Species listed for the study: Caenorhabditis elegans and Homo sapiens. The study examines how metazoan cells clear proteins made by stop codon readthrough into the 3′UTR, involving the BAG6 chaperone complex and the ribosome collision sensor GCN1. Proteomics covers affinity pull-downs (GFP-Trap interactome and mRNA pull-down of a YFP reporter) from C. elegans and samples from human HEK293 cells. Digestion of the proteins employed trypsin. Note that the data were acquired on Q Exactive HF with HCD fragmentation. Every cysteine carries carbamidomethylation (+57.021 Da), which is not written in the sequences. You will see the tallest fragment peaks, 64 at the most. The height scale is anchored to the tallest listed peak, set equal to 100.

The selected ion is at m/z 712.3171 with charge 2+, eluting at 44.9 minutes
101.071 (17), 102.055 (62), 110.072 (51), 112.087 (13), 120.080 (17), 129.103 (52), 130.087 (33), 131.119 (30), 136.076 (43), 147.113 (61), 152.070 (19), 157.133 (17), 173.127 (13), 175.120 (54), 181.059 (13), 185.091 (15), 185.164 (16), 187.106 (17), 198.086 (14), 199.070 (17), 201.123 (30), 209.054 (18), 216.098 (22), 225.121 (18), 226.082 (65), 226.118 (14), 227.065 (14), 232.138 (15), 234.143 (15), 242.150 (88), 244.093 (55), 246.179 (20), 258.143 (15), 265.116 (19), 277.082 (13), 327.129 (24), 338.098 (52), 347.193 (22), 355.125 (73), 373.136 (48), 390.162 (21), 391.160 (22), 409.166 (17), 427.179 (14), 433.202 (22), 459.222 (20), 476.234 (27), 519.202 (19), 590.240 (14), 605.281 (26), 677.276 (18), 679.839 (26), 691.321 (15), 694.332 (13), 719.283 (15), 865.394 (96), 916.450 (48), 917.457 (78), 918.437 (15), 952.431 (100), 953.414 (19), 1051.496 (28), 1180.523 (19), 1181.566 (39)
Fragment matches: [(147.113, "y1 +K"), (347.193, "y3 +AE"), (476.234, "y4 +E"), (605.281, "y5 +E"), (865.394, "y7 +PY"), (433.202, "y7++"), (952.431, "y8 +S"), (1051.496, "y9 +V"), (244.093, "b2 +EN"), (373.136, "b3 +E"), (129.103, "y1-H2O"), (130.087, "y1-NH3"), (258.143, "y2-H2O"), (226.082, "b2-H2O"), (227.065, "b2-NH3"), (355.125, "b3-H2O"), (102.055, "a1"), (216.098, "a2"), (185.091, "internal-SP"), (187.106, "internal-VS"), (136.076, "Imm-Y")]
Hits:
  ENEVSPYEEAEK: confident, 99%
Elemental formula: C60H90N14O26; Theoretical neutral mass: 1422.6151 Da; Error: +3.2 ppm; Share of listed intensity explained: 46%; Bond coverage: 8 of 11; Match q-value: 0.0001; From protein: Insulin-like receptor (daf-2, Q968Y9); Position in protein: 814-825; Species: Caenorhabditis elegans